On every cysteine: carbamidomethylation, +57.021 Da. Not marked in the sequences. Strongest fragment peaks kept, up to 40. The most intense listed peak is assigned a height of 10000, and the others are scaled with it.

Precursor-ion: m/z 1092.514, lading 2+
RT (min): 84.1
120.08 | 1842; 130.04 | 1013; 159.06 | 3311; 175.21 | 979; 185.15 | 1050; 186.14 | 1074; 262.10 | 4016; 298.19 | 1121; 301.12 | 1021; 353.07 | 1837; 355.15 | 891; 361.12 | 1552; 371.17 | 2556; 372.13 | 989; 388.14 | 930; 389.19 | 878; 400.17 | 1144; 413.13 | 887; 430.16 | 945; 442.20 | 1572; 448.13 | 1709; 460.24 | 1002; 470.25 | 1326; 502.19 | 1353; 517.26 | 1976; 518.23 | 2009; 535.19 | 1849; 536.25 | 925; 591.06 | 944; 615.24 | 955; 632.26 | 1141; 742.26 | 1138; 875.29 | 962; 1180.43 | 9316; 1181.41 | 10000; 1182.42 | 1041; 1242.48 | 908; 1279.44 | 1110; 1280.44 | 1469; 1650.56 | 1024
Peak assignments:
175.21	y1 +R
1180.43	y11
591.06	y11++
1279.44	y12 +V
448.13	b3 +FNW
632.26	b5 +SP
430.16	b3-H2O
615.24	b5-NH3
262.10	y2 or b2
517.26	y5-H2O or b4-H2O
518.23	y5-NH3 or b4-NH3
535.19	b4 or y5
159.06	immonium W
Call: FNWSPSWVPQGFSEVSSSR
How sure: high, 90%
Competing matches: none close
Monoisotopic mass: 2183.0072 Da | Share of listed intensity explained: 42% | Bond coverage: 5 of 18 | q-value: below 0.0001 | Precursor neutral mass: 2183.013 Da

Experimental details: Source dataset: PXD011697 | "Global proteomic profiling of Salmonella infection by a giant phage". Organism: Salmonella phage SPN3US. Proteins were proteolysed with trypsin. Analysis was carried out on Orbitrap Fusion Lumos. Fragments were measured at unit resolution, so match them within 0.5 m/z.